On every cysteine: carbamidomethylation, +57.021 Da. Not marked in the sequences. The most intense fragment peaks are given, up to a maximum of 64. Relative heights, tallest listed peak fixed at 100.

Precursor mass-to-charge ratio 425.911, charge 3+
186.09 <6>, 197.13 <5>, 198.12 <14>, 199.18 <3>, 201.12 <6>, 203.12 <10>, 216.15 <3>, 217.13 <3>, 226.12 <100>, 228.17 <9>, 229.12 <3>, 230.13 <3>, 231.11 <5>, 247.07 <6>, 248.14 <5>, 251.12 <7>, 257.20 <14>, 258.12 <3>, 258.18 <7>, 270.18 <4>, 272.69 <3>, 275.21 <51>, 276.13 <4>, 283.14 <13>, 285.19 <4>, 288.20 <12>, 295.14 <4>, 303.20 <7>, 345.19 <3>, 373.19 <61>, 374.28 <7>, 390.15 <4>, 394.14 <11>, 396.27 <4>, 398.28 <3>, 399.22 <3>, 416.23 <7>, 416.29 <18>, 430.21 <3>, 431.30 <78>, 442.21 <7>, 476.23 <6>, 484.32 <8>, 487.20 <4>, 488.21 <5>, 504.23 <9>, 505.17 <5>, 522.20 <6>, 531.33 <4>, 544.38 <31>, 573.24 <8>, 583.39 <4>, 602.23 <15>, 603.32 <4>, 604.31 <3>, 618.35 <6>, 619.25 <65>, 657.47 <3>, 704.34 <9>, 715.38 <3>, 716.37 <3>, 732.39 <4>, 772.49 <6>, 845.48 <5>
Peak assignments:
ion	m/z
y2	275.21
y3	374.28
y4	431.30
y4^2	216.15
y5	544.38
y5^2	272.69
y6	657.47
y7	772.49
b2	226.12
b3	373.19
b4	504.23
b5	619.25
y2-H2O	257.20
y2-NH3	258.18
b4-NH3	487.20
b5-NH3	602.23
a2	198.12
a3	345.19
a4	476.23
int(DI-CO)	201.12
int(VK)	228.17
int(DI)	229.12
int(MD)	247.07
int(QF-CO)	248.14
int(IGV)	270.18
int(QF)	276.13
int(GVK)	285.19
int(FMD)	394.14
int(IGVK)	398.28
int(DIIG)	399.22
int(QFMD)	522.20
ID: PQFMDIIGVKK
P(correct): 0.99
Alternative assignments: -
Formula: C59H98N14O15S
Share of listed intensity explained: 74%
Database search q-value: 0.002
Precursor neutral mass: 1274.711 Da

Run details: Sample organism: Leishmania mexicana MHOM/GT/2001/U1103. Conditions of this sample: strain: MHOM/GT/2001/U1103 Cas9 T7; material: flagellar skeletons (axonemes) of promastigotes; genotype: parental (Cas9 T7); extract: detergent- and salt-insoluble flagellar skeleton fraction. Proteins were cut into peptides with trypsin. Instrument: Q Exactive, HCD.